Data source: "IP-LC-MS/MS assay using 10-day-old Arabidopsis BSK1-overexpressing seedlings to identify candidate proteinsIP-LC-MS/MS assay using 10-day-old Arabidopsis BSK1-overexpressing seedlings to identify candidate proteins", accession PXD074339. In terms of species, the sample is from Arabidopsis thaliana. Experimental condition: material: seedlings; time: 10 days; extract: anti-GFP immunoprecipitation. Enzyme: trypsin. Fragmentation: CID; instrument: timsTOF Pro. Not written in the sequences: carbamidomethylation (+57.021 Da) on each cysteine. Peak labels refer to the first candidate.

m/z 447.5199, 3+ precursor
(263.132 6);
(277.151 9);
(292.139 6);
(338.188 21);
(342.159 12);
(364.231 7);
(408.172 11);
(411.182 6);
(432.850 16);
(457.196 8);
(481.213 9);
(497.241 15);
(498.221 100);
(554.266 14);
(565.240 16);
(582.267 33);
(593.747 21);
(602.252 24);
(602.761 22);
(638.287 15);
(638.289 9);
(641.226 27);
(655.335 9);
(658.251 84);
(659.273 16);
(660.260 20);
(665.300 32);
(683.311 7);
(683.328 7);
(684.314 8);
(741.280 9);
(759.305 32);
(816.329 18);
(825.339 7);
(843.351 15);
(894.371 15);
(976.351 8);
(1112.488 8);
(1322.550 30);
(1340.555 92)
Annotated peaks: [(338.188, "y2"), (498.221, "y3"), (658.251, "y4"), (759.305, "y5"), (816.329, "y6"), (976.351, "y7"), (602.252, "y9²⁺"), (582.267, "b5"), (683.311, "b6"), (342.159, "b6²⁺"), (843.351, "b7"), (641.226, "y4-NH3"), (741.280, "y5-H2O"), (593.747, "y9-NH3²⁺"), (565.240, "b5-NH3"), (665.300, "b6-H2O"), (825.339, "b7-H2O"), (554.266, "a5"), (1340.555, "precursor")]
Interpretation: HRACGTCCYR
Confidence in the match: firm, 99%
Other contenders: nothing close
Molecular formula: C51H81N21O16S3; Theoretical neutral mass: 1339.5332 Da; Precursor mass error: +3.5 ppm; Cleavages seen: 7 of 9; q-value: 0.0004; Cleavage: one end was not made by the enzyme